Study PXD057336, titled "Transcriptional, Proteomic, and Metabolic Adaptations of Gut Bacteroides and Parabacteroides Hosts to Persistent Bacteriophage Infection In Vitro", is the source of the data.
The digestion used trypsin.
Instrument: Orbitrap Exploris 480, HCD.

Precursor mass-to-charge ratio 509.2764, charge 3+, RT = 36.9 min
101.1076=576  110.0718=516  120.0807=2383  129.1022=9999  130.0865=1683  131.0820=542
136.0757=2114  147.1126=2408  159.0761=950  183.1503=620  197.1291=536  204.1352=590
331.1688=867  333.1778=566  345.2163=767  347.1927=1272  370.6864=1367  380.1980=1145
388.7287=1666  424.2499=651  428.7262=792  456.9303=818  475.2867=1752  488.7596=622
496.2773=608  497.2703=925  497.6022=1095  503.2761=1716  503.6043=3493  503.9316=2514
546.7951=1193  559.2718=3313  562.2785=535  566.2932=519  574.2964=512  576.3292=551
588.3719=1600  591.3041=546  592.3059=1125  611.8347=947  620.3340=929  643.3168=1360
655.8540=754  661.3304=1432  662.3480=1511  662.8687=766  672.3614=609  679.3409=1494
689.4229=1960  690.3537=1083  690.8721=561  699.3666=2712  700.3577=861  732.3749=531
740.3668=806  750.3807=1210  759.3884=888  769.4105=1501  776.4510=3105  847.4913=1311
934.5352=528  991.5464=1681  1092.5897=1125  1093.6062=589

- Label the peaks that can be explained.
  a1 (101.1076), F immonium (120.0807), y1-18 (129.1022), y1-17 (130.0865), internal-SA-28 (131.0820), y1 (147.1126), internal-SA (159.0761), b7-18^2+ (331.1688), y6^2+ (345.2163), y3 (347.1927), y7^2+ (388.7287), y8^2+ (424.2499), y4 (475.2867), y10^2+ (496.2773), precursor-18^3+ (503.2761), precursor-17^3+ (503.6043), y11^2+ (546.7951), b6-18 (574.2964), y5 (588.3719), b6 (592.3059), y12^2+ (620.3340), y13^2+ (655.8540), b7-18 (661.3304), b7 (679.3409), y6 (689.4229), b14^2+ (690.3537), y14^2+ (699.3666), b8-18 (732.3749), b8 (750.3807), y7 (776.4510), y8 (847.4913), y9 (934.5352), y10 (991.5464), y11 (1092.5897)

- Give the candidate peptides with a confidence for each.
  KSAFTGSASTIKAEK, 90%
Further peaks fit a co-eluting peptide: KGPNHGPAPIPEEGK/3 at m/z 509.94, with y2 (204.1352), y3 (333.1778), y5 (559.2718), b6 (591.3041), y6 (672.3614), b8 (759.3884), y7 (769.4105)